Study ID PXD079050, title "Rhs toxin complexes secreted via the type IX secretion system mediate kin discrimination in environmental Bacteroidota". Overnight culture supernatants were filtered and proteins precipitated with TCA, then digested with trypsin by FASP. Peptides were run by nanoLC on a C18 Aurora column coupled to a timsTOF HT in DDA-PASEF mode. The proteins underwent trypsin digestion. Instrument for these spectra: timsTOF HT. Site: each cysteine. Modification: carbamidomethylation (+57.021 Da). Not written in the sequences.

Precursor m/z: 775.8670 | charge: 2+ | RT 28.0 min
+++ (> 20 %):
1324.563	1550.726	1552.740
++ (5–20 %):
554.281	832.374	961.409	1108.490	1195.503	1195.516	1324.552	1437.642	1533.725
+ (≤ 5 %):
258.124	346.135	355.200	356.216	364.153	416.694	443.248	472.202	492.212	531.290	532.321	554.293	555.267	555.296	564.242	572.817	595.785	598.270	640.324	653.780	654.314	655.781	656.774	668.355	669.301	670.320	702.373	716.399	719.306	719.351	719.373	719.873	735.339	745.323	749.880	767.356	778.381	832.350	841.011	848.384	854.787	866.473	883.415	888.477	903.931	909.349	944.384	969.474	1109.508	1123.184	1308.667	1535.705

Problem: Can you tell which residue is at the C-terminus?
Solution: It is arginine (R).

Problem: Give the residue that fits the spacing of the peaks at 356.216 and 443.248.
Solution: The peaks are 87.032 apart, matching serine (S) with residue mass 87.032.

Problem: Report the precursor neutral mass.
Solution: First m/z − 1.00728, then × 2: 1549.719 Da.

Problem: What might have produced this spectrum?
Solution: IIESFEYDHQNR
How sure: near certain
Next best: nothing close

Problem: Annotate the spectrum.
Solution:
554.281,y4
669.301,y5
832.374,y6
416.694,y6++
961.409,y7
1108.490,y8
1195.516,y9
598.270,y9++
1324.552,y10
1437.642,y11
356.216,b3
443.248,b4
719.351,b6
944.384,y7-NH3
472.202,y7-H2O++
653.780,y10-H2O++
767.356,precursor-NH3++
1550.726,precursor
364.153,ESF internal

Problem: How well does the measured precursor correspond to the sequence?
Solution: The m/z should be 775.8653 in theory, so the error is +2.1 ppm.